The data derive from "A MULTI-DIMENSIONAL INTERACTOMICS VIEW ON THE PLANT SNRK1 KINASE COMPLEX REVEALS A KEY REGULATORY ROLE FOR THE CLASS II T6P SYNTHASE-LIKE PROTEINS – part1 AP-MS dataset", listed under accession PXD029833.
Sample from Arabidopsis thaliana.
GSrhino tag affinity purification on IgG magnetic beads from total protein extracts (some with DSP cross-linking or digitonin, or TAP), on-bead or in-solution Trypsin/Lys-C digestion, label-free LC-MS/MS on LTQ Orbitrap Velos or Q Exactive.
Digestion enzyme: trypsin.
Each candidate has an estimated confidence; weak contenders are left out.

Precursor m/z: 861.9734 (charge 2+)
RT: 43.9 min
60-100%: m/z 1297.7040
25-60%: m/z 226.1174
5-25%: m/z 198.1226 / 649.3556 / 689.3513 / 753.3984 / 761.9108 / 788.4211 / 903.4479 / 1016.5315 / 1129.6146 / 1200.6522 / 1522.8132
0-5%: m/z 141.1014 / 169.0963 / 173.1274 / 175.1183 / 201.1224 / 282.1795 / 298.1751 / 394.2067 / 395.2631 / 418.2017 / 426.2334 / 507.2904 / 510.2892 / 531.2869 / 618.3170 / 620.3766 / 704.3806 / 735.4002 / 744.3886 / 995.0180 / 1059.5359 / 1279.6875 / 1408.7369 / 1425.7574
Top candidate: SLPQPALLDVASIGADR, 99%
Mods: none
Chemical formula: C75H127N21O25
Bond coverage: 13 of 16
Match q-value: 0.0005
Specificity: one end was not made by the enzyme
Labelled peaks: y13 1297.7040, internal-PQ 226.1174, y13(2+) 649.3556, y10 1016.5315, y9 903.4479, y15(2+) 761.9108, y11 1129.6146, y8 788.4211, y7 689.3513, internal-PQ-28 198.1226, y15 1522.8132, y15-17(2+) 753.3984, y12 1200.6522, internal-PAL 282.1795, y6 618.3170, y14-18(2+) 704.3806, a2 173.1274, y4 418.2017, internal-PQPA 394.2067, internal-PQPAL 507.2904, internal-PA 169.0963, internal-PALLD 510.2892, y14 1425.7574, y14-17 1408.7369, y1 175.1183, internal-PALL 395.2631, y13-18 1279.6875, internal-PQPALL 620.3766, b2 201.1224, y5 531.2869, internal-PA-28 141.1014, b4 426.2334, b3 298.1751